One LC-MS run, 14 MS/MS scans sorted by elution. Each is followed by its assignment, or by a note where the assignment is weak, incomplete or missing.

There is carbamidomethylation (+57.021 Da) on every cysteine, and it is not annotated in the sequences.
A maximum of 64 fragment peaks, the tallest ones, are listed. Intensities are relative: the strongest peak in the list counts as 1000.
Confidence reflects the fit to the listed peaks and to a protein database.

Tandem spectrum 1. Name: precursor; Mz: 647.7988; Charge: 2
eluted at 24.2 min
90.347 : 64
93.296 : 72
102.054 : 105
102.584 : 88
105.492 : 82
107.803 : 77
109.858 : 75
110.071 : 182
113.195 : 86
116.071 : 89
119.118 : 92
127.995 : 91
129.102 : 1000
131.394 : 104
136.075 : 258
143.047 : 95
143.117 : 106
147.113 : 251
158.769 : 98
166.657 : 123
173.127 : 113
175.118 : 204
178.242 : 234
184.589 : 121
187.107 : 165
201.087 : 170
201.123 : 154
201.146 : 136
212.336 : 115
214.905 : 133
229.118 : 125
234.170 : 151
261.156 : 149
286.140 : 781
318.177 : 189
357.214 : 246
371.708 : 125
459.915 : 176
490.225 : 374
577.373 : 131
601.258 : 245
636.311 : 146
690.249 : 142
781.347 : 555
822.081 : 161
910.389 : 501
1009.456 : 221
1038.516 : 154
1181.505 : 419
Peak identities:
m/z 147.113: y(1) +K
m/z 261.156: y(2) +N
m/z 318.177: y(3) +G
m/z 490.225: y(5) +GD
m/z 781.347: y(7) +YQ
m/z 910.389: y(8) +E
m/z 1009.456: y(9) +V
m/z 1181.505: y(11) +GD
m/z 286.140: b(3) +IGD
m/z 129.102: y(1)-H2O
m/z 601.258: y(6)-NH3
m/z 143.117: a(2)
m/z 201.123: internal VE-CO
m/z 229.118: internal VE
m/z 102.054: imm(E)
m/z 136.075: imm(Y)
Top candidate: IGDVEYQGDGNK (firm, 99%)
Modified residues: none; Backbone bonds with an ion: 8 of 11

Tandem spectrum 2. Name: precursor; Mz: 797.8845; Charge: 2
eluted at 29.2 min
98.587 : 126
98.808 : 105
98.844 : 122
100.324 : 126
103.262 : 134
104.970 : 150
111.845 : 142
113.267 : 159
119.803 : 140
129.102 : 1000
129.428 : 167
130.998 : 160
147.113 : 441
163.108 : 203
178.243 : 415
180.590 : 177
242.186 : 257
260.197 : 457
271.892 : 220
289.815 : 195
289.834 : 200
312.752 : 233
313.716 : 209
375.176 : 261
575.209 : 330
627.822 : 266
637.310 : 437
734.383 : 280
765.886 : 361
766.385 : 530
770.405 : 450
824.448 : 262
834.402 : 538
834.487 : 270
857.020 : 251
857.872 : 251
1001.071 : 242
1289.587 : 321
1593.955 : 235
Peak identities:
m/z 147.113: y(1) +K
m/z 260.197: y(2) +L
m/z 834.402: y(7)
m/z 242.186: b(2) +KL
m/z 129.102: y(1)-H2O
m/z 770.405: y(7)-CH4SO
m/z 1289.587: y(11)-CH4SO
m/z 765.886: p-CH4SO++
m/z 766.385: p-CH4SO++ isotope
Top candidate: KLGM(+15.99)EWPQM(+15.99)SDLK (good, 90%)
Modified residues: oxidation on M4 and oxidation on M9; Backbone bonds with an ion: 4 of 12

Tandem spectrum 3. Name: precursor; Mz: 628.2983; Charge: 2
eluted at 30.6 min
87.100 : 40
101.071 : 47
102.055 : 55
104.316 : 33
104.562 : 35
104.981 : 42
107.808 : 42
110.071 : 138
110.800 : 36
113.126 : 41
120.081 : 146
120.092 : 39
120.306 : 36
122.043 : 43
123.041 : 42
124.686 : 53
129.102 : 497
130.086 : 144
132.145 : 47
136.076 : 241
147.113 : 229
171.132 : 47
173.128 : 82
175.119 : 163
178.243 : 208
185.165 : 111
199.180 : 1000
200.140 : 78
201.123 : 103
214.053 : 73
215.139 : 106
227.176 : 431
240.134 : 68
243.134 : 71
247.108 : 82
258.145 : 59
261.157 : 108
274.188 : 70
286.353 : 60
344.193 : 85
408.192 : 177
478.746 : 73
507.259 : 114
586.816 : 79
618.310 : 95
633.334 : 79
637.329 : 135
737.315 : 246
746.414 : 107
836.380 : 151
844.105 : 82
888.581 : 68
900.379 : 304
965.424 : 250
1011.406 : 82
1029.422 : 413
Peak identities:
m/z 147.113: y(1) +K
m/z 261.157: y(2) +N
m/z 408.192: y(3) +M(+15.99)
m/z 507.259: y(4) +V
m/z 737.315: y(6) +DD
m/z 900.379: y(7) +Y
m/z 1029.422: y(8) +E
m/z 227.176: b(2) +LL
m/z 129.102: y(1)-H2O
m/z 130.086: y(1)-NH3
m/z 344.193: y(3)-CH4SO
m/z 836.380: y(7)-CH4SO
m/z 965.424: y(8)-CH4SO
m/z 1011.406: y(8)-H2O
m/z 199.180: a(2)
m/z 215.139: internal LE-CO
m/z 243.134: internal LE
m/z 102.055: imm(E)
m/z 136.076: imm(Y)
Top candidate: LLEYDDVM(+15.99)NK (firm, 99%)
Modified residues: oxidation on M8; Backbone bonds with an ion: 7 of 9; Organism: Prevotella intermedia

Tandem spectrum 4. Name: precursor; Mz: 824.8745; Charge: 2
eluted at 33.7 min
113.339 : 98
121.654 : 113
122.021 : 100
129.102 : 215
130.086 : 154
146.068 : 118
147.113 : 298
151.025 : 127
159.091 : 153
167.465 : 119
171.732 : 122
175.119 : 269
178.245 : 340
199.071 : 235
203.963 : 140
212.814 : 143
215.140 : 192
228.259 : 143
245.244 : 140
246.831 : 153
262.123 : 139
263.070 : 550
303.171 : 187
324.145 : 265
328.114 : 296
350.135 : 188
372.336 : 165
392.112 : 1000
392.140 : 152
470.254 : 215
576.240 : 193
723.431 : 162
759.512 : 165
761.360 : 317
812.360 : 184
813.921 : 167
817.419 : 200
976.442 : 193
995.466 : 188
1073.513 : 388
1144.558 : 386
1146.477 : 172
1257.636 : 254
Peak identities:
m/z 147.113: y(1) +K
m/z 470.254: y(3) +HW
m/z 1073.513: y(9)
m/z 1144.558: y(10) +A
m/z 1257.636: y(11) +I
m/z 263.070: b(2) +M(+15.99)D
m/z 392.112: b(3) +E
m/z 576.240: b(5) +IA
m/z 129.102: y(1)-H2O
m/z 130.086: y(1)-NH3
m/z 199.071: b(2)-CH4SO
m/z 328.114: b(3)-CH4SO
m/z 159.091: imm(W)
Top candidate: M(+15.99)DEIAEQGFAAHWK (good, 90%)
Modified residues: oxidation on M1; Backbone bonds with an ion: 6 of 13

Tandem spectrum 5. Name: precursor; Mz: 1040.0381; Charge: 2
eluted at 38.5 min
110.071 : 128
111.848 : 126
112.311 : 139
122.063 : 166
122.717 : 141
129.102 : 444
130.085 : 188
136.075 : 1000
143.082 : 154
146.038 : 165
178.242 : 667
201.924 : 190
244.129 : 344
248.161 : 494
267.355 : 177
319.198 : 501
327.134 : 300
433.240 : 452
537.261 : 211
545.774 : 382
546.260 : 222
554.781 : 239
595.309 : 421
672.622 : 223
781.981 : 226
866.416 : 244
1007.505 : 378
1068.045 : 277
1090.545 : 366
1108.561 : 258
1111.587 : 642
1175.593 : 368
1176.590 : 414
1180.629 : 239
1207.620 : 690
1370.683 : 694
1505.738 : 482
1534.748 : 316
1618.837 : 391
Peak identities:
m/z 248.161: y(2) +TK
m/z 319.198: y(3) +A
m/z 433.240: y(4) +N
m/z 1007.505: b(8)
m/z 1108.561: b(9) +T
m/z 554.781: b(9)++
m/z 1207.620: b(10) +V
m/z 1370.683: b(11) +Y
m/z 129.102: y(1)-H2O
m/z 130.085: y(1)-NH3
m/z 1090.545: b(9)-H2O
m/z 545.774: b(9)-H2O++
m/z 595.309: b(10)-H2O++
m/z 327.134: internal YY
m/z 136.075: imm(Y)
Top candidate: RYFAQNNITVYYINATK (good, 90%)
Modified residues: none; Backbone bonds with an ion: 7 of 16

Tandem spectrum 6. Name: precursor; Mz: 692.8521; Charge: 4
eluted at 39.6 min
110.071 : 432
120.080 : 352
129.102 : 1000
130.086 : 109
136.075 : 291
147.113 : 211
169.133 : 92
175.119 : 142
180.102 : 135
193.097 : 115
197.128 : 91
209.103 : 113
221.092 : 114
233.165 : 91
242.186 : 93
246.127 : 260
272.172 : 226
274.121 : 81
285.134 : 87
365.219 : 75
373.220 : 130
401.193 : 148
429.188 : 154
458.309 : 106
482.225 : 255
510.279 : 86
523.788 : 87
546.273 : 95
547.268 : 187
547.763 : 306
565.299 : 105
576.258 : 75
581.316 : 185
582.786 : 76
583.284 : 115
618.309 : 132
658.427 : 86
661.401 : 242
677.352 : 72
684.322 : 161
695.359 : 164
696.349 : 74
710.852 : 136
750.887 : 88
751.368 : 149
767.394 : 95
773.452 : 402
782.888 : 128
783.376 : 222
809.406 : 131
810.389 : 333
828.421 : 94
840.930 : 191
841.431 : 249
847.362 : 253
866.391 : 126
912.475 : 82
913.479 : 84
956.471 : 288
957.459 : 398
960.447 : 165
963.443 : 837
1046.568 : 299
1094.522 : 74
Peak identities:
m/z 147.113: y(1) +K
m/z 365.219: y(3) +FA
m/z 565.299: y(5) +AE
m/z 751.368: y(7) +AD
m/z 866.391: y(8) +D
m/z 963.443: y(9) +P
m/z 482.225: y(9)++
m/z 546.273: y(10)++ +K
m/z 710.852: y(13)++ +TDI
m/z 767.394: y(14)++ +I
m/z 840.930: y(15)++ +F
m/z 847.362: b(7)
m/z 960.447: b(8) +L
m/z 618.309: b(10)++ +KF
m/z 782.888: b(13)++ +ITD
m/z 129.102: y(1)-H2O
m/z 130.086: y(1)-NH3
m/z 197.128: b(2)-CH4SO
m/z 120.080: imm(F)
m/z 841.431: y(15)++ isotope
Top candidate: LM(+15.99)GEREDLKFITDIKPDADAEFAK (firm, 99%)
Modified residues: oxidation on M2; Backbone bonds with an ion: 13 of 23

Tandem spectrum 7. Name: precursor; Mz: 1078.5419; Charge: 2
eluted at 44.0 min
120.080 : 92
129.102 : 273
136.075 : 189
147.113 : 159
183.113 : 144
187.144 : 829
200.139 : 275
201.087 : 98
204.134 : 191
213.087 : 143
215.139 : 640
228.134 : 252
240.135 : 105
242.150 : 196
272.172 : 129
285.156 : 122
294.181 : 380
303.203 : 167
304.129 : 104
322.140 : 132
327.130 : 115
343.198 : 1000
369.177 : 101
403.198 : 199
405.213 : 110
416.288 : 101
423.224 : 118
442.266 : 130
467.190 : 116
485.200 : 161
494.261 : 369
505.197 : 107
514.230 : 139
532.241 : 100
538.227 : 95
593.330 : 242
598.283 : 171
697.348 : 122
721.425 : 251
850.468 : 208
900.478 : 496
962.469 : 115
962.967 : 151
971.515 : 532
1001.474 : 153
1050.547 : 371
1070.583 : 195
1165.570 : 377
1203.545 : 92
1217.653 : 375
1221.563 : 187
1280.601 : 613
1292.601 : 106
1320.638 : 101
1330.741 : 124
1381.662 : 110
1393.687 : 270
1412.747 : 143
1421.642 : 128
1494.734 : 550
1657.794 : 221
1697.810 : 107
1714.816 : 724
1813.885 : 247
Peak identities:
m/z 147.113: y(1) +K
m/z 294.181: y(2) +F
m/z 423.224: y(3) +E
m/z 494.261: y(4) +A
m/z 593.330: y(5) +V
m/z 721.425: y(6) +K
m/z 850.468: y(7) +E
m/z 1050.547: y(9) +AE
m/z 1165.570: y(10) +D
m/z 1280.601: y(11) +D
m/z 1393.687: y(12) +I
m/z 697.348: y(12)++
m/z 1494.734: y(13) +T
m/z 1657.794: y(14) +Y
m/z 1714.816: y(15) +G
m/z 1813.885: y(16) +V
m/z 215.139: b(2) +TL
m/z 343.198: b(3) +Q
m/z 442.266: b(4) +V
m/z 129.102: y(1)-H2O
m/z 405.213: y(3)-H2O
m/z 962.967: y(17)-NH3++
m/z 187.144: a(2)
m/z 200.139: internal QV-CO
m/z 201.087: internal AE
m/z 228.134: internal QV
m/z 242.150: internal LQ
m/z 285.156: internal QVG
m/z 304.129: internal GYT-H2O
m/z 322.140: internal GYT
m/z 120.080: imm(F)
m/z 136.075: imm(Y)
Top candidate: TLQVGYTIDDAEEKVAEFK (firm, 99%)
Modified residues: none; Backbone bonds with an ion: 16 of 18

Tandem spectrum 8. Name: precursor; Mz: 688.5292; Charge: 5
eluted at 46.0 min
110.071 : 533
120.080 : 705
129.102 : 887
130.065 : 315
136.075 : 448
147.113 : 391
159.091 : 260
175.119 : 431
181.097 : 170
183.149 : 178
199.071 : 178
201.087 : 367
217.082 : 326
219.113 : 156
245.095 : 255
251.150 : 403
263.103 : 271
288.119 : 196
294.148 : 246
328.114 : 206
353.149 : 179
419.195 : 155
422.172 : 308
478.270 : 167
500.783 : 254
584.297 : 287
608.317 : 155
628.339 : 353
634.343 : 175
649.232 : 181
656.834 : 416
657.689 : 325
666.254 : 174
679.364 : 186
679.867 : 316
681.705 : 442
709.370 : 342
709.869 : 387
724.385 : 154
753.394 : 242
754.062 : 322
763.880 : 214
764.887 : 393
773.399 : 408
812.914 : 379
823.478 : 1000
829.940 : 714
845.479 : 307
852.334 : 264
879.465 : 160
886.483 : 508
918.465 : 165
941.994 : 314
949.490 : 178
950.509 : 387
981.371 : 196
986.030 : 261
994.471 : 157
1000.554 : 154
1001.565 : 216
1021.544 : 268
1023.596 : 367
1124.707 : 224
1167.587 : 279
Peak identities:
m/z 175.119: y(1) +R
m/z 1167.587: y(10)
m/z 584.297: y(10)++
m/z 709.370: y(12)++ +HL
m/z 773.399: y(13)++ +Q
m/z 829.940: y(14)++ +L
m/z 886.483: y(15)++ +L
m/z 950.509: y(16)++ +Q
m/z 986.030: y(17)++ +A
m/z 657.689: y(17)+++
m/z 1021.544: y(18)++ +A
m/z 724.385: y(19)+++ +E
m/z 753.394: y(20)+++ +S
m/z 219.113: b(2) +FA
m/z 666.254: b(6)
m/z 852.334: b(7) +W
m/z 981.371: b(8) +E
m/z 994.471: y(8)-NH3
m/z 764.887: y(13)-NH3++
m/z 941.994: y(16)-NH3++
m/z 649.232: b(6)-NH3
m/z 288.119: internal AES
m/z 110.071: imm(H)
m/z 120.080: imm(F)
m/z 159.091: imm(W)
m/z 709.869: y(12)++ isotope
Top candidate: FAEM(+15.99)NGWEAESEAAQLLQHLGVQEDAHQKR (firm, 99%)
Modified residues: oxidation on M4; Backbone bonds with an ion: 15 of 29

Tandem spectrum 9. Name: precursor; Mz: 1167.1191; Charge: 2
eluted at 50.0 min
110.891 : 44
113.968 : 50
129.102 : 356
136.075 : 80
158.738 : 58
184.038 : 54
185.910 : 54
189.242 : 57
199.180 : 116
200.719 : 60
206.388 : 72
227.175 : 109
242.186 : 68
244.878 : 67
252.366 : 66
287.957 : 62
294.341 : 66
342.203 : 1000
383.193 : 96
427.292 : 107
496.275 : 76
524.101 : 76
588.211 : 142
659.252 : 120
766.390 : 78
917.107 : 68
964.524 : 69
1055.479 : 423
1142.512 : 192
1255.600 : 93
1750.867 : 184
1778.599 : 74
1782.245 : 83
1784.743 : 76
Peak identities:
m/z 1055.479: y(10)
m/z 1142.512: y(11) +S
m/z 1255.600: y(12) +L
m/z 1750.867: y(17)
m/z 227.175: b(2) +II
m/z 342.203: b(3) +D
m/z 129.102: y(1)-H2O
m/z 199.180: a(2)
m/z 242.186: internal IK
m/z 383.193: internal PDGL
m/z 427.292: internal LLLS
m/z 496.275: internal PDGLL
m/z 136.075: imm(Y)
Top candidate: IIDIKPDGLLLSPFENSGGYGK (good, 90%)
Modified residues: none; Backbone bonds with an ion: 6 of 21

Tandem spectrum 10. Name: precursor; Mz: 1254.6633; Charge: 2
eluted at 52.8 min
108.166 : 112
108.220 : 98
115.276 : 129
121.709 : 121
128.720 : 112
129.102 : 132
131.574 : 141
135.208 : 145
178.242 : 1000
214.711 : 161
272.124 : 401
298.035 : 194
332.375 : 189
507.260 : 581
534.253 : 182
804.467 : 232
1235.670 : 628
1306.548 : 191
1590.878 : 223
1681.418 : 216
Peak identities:
m/z 507.260: y(4)
m/z 804.467: y(7) +VVV
m/z 1235.670: y(11)
m/z 1590.878: y(14) +ELI
m/z 272.124: b(3) +VGD
m/z 129.102: a(2)
Top candidate: VGDLSFEGLELITSKDVVVCSIK (tentative, 60%)

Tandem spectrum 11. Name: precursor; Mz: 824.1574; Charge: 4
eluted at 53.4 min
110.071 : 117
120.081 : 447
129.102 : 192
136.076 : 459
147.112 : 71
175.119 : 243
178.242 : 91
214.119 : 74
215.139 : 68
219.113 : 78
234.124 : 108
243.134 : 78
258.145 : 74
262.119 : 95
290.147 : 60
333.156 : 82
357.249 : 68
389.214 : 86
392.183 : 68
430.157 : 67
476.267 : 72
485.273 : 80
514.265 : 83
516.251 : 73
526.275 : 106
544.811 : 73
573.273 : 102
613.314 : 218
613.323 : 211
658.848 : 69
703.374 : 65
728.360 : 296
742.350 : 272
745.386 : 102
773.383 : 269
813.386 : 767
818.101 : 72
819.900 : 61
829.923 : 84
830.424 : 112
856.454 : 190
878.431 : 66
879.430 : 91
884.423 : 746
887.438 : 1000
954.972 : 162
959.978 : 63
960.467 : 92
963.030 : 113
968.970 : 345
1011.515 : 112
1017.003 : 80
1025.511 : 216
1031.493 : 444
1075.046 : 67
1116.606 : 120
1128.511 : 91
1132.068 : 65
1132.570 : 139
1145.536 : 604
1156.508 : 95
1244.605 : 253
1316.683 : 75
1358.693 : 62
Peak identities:
m/z 175.119: y(1) +R
m/z 290.147: y(2) +D
m/z 389.214: y(3) +V
m/z 526.275: y(4) +H
m/z 742.350: y(6) +ES
m/z 813.386: y(7) +A
m/z 884.423: y(8) +A
m/z 1031.493: y(9) +F
m/z 516.251: y(9)++
m/z 1145.536: y(10) +N
m/z 573.273: y(10)++
m/z 1244.605: y(11) +V
m/z 514.265: b(4)
m/z 728.360: b(6) +VD
m/z 856.454: b(7) +K
m/z 485.273: b(8)++ +L
m/z 1116.606: b(9) +F
m/z 1316.683: b(11) +AE
m/z 658.848: b(11)++
m/z 773.383: b(13)++ +ND
m/z 829.923: b(14)++ +I
m/z 887.438: b(15)++ +D
m/z 968.970: b(16)++ +Y
m/z 1025.511: b(17)++ +L
m/z 1075.046: b(18)++ +V
m/z 1132.068: b(19)++ +N
m/z 1128.511: y(10)-NH3
m/z 476.267: b(8)-H2O++
m/z 878.431: b(15)-H2O++
m/z 1017.003: b(17)-NH3++
m/z 819.900: p-NH3++++
m/z 214.119: internal VN
m/z 215.139: internal EL-CO
m/z 219.113: internal FA
m/z 234.124: internal NF-CO
m/z 243.134: internal EL
m/z 262.119: internal NF
m/z 333.156: internal NFA
m/z 392.183: internal IDY
m/z 430.157: internal AEND
m/z 110.071: imm(H)
m/z 120.081: imm(F)
m/z 136.076: imm(Y)
m/z 830.424: b(14)++ isotope
m/z 1132.570: b(19)++ isotope
Top candidate: DRELVDKLFAENDIDYLVNFAAESHVDR (firm, 99%)
Modified residues: none; Backbone bonds with an ion: 20 of 27; Organism: Prevotella intermedia

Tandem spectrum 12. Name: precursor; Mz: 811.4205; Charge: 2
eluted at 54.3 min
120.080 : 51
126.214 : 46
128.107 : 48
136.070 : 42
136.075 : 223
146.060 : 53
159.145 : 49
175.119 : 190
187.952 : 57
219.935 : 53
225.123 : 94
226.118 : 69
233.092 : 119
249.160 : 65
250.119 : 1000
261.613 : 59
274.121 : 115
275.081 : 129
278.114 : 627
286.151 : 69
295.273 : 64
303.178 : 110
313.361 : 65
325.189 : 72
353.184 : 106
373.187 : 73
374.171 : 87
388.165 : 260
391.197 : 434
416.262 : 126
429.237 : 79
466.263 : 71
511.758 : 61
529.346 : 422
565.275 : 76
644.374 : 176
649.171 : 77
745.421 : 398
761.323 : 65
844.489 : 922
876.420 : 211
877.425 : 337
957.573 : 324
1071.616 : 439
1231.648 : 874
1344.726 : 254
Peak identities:
m/z 175.119: y(1) +R
m/z 303.178: y(2) +Q
m/z 416.262: y(3) +L
m/z 529.346: y(4) +I
m/z 644.374: y(5) +D
m/z 745.421: y(6) +T
m/z 844.489: y(7) +V
m/z 957.573: y(8) +I
m/z 1071.616: y(9) +N
m/z 1231.648: y(10) +C
m/z 1344.726: y(11) +I
m/z 278.114: b(2) +NY
m/z 391.197: b(3) +I
m/z 877.425: b(7)
m/z 286.151: y(2)-NH3
m/z 373.187: b(3)-H2O
m/z 374.171: b(3)-NH3
m/z 761.323: b(6)-NH3
m/z 250.119: a(2)
m/z 274.121: internal IC
m/z 275.081: internal CN
m/z 388.165: internal ICN
m/z 429.237: internal IVTD
m/z 136.075: imm(Y)
Top candidate: NYICNIVTDILQR (firm, 99%)
Modified residues: only the fixed ones; Backbone bonds with an ion: 11 of 12

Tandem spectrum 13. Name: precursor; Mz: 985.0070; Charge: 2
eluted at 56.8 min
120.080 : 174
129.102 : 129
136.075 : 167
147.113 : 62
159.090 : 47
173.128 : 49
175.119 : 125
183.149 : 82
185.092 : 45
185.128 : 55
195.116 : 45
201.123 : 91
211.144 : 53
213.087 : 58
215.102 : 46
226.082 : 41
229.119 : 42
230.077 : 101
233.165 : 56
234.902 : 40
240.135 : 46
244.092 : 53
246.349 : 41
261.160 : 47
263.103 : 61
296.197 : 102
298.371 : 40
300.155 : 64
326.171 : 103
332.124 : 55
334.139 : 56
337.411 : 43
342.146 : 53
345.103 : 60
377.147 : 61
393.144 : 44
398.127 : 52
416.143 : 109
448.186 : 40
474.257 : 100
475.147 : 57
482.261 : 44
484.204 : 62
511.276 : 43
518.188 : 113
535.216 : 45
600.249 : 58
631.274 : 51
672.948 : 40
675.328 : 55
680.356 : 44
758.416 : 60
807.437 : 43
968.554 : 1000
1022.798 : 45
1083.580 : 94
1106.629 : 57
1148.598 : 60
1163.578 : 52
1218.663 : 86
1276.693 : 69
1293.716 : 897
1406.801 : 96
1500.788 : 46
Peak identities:
m/z 175.119: y(1) +R
m/z 758.416: y(6)
m/z 968.554: y(8) +PL
m/z 1083.580: y(9) +D
m/z 1293.716: y(11) +PL
m/z 1406.801: y(12) +L
m/z 416.143: b(4)
m/z 1276.693: y(11)-NH3
m/z 398.127: b(4)-H2O
m/z 183.149: internal LP-CO
m/z 185.092: internal DP-CO
m/z 201.123: internal LD-CO
m/z 211.144: internal LP
m/z 213.087: internal DP
m/z 226.082: internal NE-H2O
m/z 229.119: internal LD
m/z 230.077: internal DN
m/z 233.165: internal FL-CO
m/z 244.092: internal NE
m/z 261.160: internal FL
m/z 263.103: internal DF
m/z 326.171: internal PLD
m/z 345.103: internal DND
m/z 377.147: internal NDF
m/z 120.080: imm(F)
Top candidate: ADNDFLPLDPLLNNELR (good, 90%)
Modified residues: none; Backbone bonds with an ion: 7 of 16

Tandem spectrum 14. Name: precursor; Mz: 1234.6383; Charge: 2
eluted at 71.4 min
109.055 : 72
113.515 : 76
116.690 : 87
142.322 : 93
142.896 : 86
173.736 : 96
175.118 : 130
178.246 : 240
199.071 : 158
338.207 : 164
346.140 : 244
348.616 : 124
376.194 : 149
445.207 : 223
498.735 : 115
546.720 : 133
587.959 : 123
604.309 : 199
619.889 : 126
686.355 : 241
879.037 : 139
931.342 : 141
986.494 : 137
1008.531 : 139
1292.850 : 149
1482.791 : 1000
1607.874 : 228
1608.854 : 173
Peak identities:
m/z 175.118: y(1) +R
m/z 376.194: y(3) +SN
m/z 604.309: y(5) +VE
m/z 1482.791: y(13)
m/z 338.207: b(3) +(-17.03)-QLL
m/z 686.355: b(6) +ANY
m/z 986.494: b(9) +SNV
Top candidate: (-17.03)-QLLANYSNVPENLIQAIVESNR (good, 90%)
Modified residues: cyclisation to pyroglutamate on the N-terminus; Backbone bonds with an ion: 6 of 21

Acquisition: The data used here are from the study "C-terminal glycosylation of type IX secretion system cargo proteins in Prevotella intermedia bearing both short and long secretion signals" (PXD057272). The sample material stems from Prevotella intermedia ATCC 25611 = DSM 20706. Sample details: strain: ATCC 25611; medium: brain-heart infusion and tryptic soy broth with hemin, vitamin K and cysteine; time: 24 h growth. Enzymatic digestion was performed using trypsin. Instrument: Orbitrap Fusion Lumos.